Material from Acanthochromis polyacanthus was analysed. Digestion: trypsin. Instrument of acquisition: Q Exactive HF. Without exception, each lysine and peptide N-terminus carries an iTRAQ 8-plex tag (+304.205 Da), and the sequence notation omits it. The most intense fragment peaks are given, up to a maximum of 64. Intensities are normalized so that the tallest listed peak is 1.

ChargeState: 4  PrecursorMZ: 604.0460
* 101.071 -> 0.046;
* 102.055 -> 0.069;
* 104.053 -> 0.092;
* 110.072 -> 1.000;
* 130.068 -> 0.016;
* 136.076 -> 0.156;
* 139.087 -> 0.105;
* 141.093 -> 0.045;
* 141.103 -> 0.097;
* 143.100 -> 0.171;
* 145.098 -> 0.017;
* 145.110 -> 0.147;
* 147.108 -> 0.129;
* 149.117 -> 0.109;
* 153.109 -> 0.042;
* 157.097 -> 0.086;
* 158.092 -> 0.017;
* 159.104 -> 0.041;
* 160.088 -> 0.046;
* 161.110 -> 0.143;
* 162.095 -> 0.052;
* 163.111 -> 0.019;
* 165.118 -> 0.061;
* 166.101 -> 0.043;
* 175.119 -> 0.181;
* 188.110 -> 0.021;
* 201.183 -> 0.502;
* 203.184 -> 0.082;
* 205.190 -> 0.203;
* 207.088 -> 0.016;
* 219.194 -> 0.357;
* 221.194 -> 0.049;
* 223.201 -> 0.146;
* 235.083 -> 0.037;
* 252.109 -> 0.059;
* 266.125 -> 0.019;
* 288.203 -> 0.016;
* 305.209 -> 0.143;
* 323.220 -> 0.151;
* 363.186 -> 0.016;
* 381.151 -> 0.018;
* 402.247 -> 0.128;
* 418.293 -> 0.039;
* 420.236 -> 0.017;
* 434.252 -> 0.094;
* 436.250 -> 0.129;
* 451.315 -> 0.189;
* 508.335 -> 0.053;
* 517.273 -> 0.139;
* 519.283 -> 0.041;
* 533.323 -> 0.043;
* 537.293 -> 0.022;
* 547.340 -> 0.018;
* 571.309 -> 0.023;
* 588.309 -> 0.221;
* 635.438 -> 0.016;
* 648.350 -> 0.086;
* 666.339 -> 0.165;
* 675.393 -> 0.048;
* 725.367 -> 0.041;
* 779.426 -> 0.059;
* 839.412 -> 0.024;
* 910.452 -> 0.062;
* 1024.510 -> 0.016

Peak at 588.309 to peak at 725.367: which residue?
The interval measures 137.058 and matches histidine (H), residue mass 137.059.

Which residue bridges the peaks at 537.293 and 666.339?
Peak-to-peak difference 129.046; matches glutamate (E), residue mass 129.043.

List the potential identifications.
MTELMNHQDVANHADNIR
Chance of being right: 0.99
Could also be: none

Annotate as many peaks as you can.
Q immonium 101.07
E immonium 102.06
M immonium 104.05
H immonium 110.07
y1-NH3+ 158.09
y1+ 175.12
y2+ 288.20
intact tag 305.21
y6++ 363.19
internal-HQD 381.15
y3+ 402.25
b1+ 436.25
y4+ 517.27
b2-H2O+ 519.28
b2+ 537.29
y5+ 588.31
b3+ 666.34
y6+ 725.37
b4+ 779.43
y7+ 839.41
b5+ 910.45
b6+ 1024.51

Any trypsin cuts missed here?
None were missed.

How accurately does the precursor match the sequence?
By calculation the m/z is 604.0468, which means an error of -1.3 ppm.